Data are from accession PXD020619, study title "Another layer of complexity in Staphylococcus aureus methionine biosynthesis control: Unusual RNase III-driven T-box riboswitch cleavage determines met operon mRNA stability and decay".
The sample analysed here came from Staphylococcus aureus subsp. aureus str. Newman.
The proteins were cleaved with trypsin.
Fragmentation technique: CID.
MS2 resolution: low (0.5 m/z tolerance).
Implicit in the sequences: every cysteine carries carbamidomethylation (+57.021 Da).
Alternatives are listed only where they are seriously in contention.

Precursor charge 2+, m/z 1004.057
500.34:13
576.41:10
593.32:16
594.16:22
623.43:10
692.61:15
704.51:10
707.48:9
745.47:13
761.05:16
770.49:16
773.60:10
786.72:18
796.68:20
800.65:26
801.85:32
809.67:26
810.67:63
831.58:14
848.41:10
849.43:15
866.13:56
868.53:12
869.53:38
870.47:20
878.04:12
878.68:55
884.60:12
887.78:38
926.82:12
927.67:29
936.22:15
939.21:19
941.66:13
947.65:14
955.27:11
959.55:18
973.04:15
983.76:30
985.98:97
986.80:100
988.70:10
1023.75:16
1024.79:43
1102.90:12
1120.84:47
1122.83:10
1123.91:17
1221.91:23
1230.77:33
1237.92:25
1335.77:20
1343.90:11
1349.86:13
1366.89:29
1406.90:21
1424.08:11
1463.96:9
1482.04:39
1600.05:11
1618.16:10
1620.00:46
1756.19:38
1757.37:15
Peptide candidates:
1. IYIK[Label:13C(6)15N(2)]DENVHTNANVK[Label:13C(6)15N(2)]PK[Label:13C(6)15N(2)] | secure, 99%
Modified residues: a heavy SILAC label on K4, a heavy SILAC label on K15 and a heavy SILAC label on K17 | Chemical formula: C70[13C]18H143N19[15N]6O27 | Monoisotopic mass: 2006.1011 Da | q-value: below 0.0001 | Protein match: Pyruvate carboxylase (pycA, A0A0H3JRU9) | Precursor neutral mass: 2006.099 Da | Stretches of unproven order: P16-K17
Matched peaks: b(13)++ at 761.05, b(6)+ at 770.49, y(7)+ at 786.72, y(14)++ at 809.67, b(14)++ at 810.67, y(15)++ at 866.13, b(15)++ at 878.68, b(7)+ at 884.60, y(8)+ at 887.78, y(16)++ at 947.65, b(8)+ at 983.76, y(9)+ at 1024.79, b(9)+ at 1120.84, y(10)+ at 1123.91, b(10)+ at 1221.91, y(11)+ at 1237.92, b(11)+ at 1335.77, y(12)+ at 1366.89, b(12)+ at 1406.90, y(13)-H2O+ at 1463.96, y(13)+ at 1482.04, y(14)-H2O+ at 1600.05, y(14)+ at 1618.16, b(14)+ at 1620.00, b(15)+ at 1756.19, b(15)+ isotope at 1757.37